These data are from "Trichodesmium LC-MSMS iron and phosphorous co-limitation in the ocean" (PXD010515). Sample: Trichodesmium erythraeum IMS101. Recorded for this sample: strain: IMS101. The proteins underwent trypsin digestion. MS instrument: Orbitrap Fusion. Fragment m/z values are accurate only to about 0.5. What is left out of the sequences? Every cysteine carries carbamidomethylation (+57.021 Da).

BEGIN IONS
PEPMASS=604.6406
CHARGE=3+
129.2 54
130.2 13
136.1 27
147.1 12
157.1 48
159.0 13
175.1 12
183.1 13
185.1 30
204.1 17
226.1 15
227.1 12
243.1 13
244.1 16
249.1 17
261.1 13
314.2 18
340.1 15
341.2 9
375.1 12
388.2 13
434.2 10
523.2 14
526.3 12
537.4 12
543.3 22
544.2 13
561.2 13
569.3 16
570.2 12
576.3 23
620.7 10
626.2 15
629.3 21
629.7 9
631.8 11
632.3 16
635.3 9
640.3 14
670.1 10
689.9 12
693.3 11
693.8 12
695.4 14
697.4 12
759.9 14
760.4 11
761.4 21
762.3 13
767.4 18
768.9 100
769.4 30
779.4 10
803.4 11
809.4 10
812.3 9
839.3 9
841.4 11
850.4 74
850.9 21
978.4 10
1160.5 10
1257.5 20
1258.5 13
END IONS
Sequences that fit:
1. ALEIKPDFHEAWNNK [99%]
Modifications: none
Calculated monoisotopic mass: 1810.9002 Da
Bond coverage: 12 of 14
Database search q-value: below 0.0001
Protein: Tetratricopeptide TPR_2 (Tery_3996, Q10XK5)
Species: Trichodesmium erythraeum
Neutral mass: 1810.900 Da
Order not shown by the fragments: A1-L2, F8-H9
Fragment assignments:
147.1	y1
261.1	y2
375.1	y3
561.2	y4
632.3	y5
761.4	y6
523.2	y8++
1160.5	y9
1257.5	y10
629.3	y10++
693.8	y11++
185.1	b2
314.2	b3
767.4	b7
526.3	b9++
626.2	b11++
129.2	y1-H2O
243.1	y2-H2O
244.1	y2-NH3
537.4	b5-H2O
157.1	a2
543.3	y4-H2O or y13+++
159.0	Imm-W
762.3	y6 isotope
1258.5	y10 isotope